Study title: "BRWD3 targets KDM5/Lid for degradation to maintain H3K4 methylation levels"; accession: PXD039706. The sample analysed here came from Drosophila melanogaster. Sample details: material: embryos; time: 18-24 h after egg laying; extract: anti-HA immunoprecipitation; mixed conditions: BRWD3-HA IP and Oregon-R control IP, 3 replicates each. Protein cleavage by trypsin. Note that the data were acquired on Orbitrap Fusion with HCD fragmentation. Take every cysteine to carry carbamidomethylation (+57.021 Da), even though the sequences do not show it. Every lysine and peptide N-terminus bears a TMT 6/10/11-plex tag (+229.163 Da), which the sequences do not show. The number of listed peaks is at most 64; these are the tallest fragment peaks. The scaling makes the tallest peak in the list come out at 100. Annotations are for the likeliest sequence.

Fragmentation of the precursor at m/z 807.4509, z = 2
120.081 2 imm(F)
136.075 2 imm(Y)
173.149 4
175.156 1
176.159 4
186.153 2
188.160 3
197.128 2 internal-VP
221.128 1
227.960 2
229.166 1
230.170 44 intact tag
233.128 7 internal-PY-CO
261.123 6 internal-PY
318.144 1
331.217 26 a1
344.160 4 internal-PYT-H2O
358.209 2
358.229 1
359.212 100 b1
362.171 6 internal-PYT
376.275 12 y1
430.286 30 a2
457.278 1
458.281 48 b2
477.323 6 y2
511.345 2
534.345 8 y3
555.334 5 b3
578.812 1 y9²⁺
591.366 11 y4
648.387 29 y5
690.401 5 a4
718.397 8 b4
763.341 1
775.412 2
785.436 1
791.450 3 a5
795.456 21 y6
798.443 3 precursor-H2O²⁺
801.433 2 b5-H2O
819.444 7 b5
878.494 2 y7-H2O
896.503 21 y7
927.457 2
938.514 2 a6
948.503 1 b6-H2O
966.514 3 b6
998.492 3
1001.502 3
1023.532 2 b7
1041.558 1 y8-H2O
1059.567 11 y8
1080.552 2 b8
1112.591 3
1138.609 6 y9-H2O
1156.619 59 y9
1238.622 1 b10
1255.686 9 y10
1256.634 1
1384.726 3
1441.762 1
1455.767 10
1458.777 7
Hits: {"EVPYTFGGGTK": "99%"}
Modifications: only the fixed ones; Error: +0.4 ppm; Bond coverage: 10 of 10; Measured neutral mass: 1612.887 Da